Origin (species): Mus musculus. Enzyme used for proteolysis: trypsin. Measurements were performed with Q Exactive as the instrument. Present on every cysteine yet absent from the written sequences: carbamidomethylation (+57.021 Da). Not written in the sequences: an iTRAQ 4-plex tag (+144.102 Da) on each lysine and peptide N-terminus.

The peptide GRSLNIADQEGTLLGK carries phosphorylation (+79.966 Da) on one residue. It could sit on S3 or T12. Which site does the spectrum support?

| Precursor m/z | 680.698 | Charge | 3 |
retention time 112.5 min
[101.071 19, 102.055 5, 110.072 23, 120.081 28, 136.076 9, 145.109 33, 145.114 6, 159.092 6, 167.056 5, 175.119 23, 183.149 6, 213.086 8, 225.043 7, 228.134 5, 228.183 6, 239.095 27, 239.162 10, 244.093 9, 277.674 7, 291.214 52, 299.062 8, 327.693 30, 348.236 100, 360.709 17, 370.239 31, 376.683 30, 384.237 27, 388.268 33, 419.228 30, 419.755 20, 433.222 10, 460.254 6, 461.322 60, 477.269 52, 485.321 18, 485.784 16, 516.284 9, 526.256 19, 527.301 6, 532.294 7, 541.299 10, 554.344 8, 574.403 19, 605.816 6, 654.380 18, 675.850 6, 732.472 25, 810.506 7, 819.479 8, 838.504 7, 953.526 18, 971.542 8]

GRS(ph)LNIADQEGTLLGK, modified at S3. b5++ at 376.683, b8++ at 526.256 and y6 at 732.472 will fit S3 but will not fit T12.

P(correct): 99%
Fragment annotation:
101.071: immonium Q
102.055: immonium E
145.109: intact tag
228.134: internal LN
244.093: internal DQ
291.214: y1
327.693: b5-H3PO4++
348.236: y2
376.683: b5++
384.237: b6-H3PO4++
419.755: b7-H3PO4++
433.222: b6++
461.322: y3
477.269: b8-H3PO4++
526.256: b8++
541.299: b9-H3PO4++
574.403: y4
605.816: b10-H3PO4++
654.380: b5-H3PO4
732.472: y6
838.504: b7-H3PO4
953.526: b8-H3PO4